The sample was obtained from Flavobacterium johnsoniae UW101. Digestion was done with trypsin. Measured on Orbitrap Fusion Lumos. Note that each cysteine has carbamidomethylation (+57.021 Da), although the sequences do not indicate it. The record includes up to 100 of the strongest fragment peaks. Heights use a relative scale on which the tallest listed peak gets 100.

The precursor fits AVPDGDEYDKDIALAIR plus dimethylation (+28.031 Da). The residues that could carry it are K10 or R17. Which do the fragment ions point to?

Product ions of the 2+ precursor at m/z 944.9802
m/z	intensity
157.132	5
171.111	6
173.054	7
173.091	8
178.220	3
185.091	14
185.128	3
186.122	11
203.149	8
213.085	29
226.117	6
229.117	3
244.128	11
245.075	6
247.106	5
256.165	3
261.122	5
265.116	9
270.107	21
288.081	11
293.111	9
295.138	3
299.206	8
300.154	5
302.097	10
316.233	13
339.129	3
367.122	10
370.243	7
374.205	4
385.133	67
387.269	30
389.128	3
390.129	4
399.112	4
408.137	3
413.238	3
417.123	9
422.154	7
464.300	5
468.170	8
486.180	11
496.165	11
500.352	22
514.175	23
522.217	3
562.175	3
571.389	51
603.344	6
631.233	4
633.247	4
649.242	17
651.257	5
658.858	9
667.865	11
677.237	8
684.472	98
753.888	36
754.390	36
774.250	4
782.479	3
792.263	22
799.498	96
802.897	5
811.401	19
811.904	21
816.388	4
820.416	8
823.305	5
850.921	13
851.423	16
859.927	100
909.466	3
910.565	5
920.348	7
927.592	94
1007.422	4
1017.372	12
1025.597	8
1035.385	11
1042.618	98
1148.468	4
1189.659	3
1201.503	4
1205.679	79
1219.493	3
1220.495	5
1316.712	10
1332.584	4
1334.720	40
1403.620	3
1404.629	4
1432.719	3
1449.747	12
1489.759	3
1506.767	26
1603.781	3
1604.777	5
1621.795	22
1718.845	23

y5 at 571.389, y6 at 684.472 and y7 at 799.498: consistent with R17, not with K10. R17 bears the modification, and the peptide is AVPDGDEYDKDIALAIR[Dimethyl].

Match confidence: 0.90
Annotation: 203.149 is y1 +R[Dimethyl]; 316.233 is y2 +I; 387.269 is y3 +A; 500.352 is y4 +L; 571.389 is y5 +A; 684.472 is y6 +I; 799.498 is y7 +D; 927.592 is y8 +K; 464.300 is y8²⁺; 1042.618 is y9 +D; 1205.679 is y10 +Y; 603.344 is y10²⁺; 1334.720 is y11 +E; 667.865 is y11²⁺; 1449.747 is y12 +D; 1506.767 is y13 +G; 753.888 is y13²⁺; 1621.795 is y14 +D; 811.401 is y14²⁺; 1718.845 is y15 +P; 859.927 is y15²⁺; 909.466 is y16²⁺ +V; 171.111 is b2 +AV; 186.122 is y1-NH3; 299.206 is y2-NH3; 370.243 is y3-NH3; 782.479 is y7-NH3; 910.565 is y8-NH3; 1025.597 is y9-NH3; 1316.712 is y11-H2O; 658.858 is y11-H2O²⁺; 1432.719 is y12-NH3; 1603.781 is y14-H2O; 1604.777 is y14-NH3; 850.921 is y15-H2O²⁺; 157.132 is IA-CO internal; 173.054 is DG internal; 185.091 is PD-CO internal; 185.128 is IA internal; 213.085 is PD internal; 229.117 is DI internal; 244.128 is DK internal; 245.075 is DE internal; 256.165 is ALA internal; 265.116 is EY-CO internal; 270.107 is PDG internal; 288.081 is DGD internal; 293.111 is EY internal; 300.154 is DIA internal; 302.097 is GDE internal; 385.133 is PDGD internal; 390.129 is DEY-H2O internal; 408.137 is DEY internal; 413.238 is DIAL internal; 417.123 is DGDE internal; 514.175 is PDGDE internal; 522.217 is YDKD internal; 677.237 is PDGDEY internal; 754.390 is y13²⁺ 13C; 811.904 is y14²⁺ 13C; 851.423 is y15-H2O²⁺ 13C